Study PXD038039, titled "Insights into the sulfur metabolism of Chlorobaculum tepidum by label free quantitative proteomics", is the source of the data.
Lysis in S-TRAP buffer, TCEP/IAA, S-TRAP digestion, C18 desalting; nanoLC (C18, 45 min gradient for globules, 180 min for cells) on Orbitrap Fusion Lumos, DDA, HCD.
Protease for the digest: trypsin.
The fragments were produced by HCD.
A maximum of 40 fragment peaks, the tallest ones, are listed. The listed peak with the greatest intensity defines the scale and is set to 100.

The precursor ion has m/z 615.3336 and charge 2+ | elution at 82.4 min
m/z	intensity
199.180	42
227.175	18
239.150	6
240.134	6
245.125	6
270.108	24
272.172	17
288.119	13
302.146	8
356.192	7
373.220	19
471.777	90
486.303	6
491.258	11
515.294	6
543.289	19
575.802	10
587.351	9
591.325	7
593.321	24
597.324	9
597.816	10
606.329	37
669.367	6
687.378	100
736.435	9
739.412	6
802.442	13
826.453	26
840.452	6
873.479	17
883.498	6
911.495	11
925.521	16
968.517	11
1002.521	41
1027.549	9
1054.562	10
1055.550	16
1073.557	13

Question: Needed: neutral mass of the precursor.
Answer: From (m/z − 1.00728) × 2 we get 1228.653 Da.

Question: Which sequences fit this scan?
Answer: GTEVRPVTAGSR
Certainty: near certain, 99%

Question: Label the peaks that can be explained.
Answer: 245.125: y(2)-NH3; 270.108: b(3)-H2O; 288.119: b(3); 302.146: y(3)-NH3; 471.777: y(9)++; 491.258: y(5); 515.294: a(5); 543.289: b(5); 606.329: p-H2O++; 669.367: y(7)-H2O; 687.378: y(7); 739.412: b(7); 826.453: y(8)-NH3; 840.452: b(8); 883.498: a(9); 911.495: b(9); 925.521: y(9)-NH3; 968.517: b(10); 1027.549: a(11); 1054.562: y(10)-NH3; 1055.550: b(11)

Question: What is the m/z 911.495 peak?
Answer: m/z: 911.495 | Ion: b(9) | Description: the first 9 residues (GTEVRPVTA), charge 1+

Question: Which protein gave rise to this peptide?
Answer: Tryptophan synthase beta chain (trpB-1, Q8KF11), residues 161 to 172.

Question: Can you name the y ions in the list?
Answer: y5, y7 and y9.

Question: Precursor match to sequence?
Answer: Calculation gives m/z 615.3335, hence an error of +0.2 ppm.